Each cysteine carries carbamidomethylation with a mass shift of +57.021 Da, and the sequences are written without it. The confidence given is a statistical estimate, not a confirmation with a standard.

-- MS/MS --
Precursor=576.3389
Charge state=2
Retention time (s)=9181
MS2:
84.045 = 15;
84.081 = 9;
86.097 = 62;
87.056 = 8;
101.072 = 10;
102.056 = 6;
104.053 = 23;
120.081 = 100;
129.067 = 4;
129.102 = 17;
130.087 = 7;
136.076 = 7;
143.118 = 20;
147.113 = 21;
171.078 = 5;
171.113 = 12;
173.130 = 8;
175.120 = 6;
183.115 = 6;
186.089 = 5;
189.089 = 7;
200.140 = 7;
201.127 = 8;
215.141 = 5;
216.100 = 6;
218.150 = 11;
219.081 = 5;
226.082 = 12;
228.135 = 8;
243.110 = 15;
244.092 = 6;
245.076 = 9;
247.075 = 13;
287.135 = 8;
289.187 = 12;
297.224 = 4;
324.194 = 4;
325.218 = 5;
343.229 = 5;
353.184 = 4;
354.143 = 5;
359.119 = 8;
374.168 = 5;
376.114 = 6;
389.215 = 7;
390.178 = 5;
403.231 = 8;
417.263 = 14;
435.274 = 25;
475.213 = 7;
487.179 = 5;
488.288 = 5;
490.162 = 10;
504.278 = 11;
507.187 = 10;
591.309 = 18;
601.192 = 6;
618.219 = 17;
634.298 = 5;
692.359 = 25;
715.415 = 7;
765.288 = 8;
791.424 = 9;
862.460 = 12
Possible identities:
1. [-17.0265]-QVIINLVNQK [near certain, 99%]
Mods: cyclisation to pyroglutamate on the N-terminus
Mass error: -6.7 ppm
Cleavages seen: 5 of 9
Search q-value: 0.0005
Peak identities:
84.045	a1
84.081	immonium K-NH3
86.097	immonium L/I
87.056	immonium N
101.072	immonium Q
129.102	y1-H2O
130.087	y1-NH3
147.113	y1
183.115	a2
324.194	b3
389.215	y3
488.288	y4
715.415	y6

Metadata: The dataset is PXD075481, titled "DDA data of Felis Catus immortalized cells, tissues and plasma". The sample was taken from Felis catus. The sample: material: brain tissue; health: healthy. Protein cleavage by trypsin. Acquisition details: instrument Q Exactive HF, fragmentation HCD.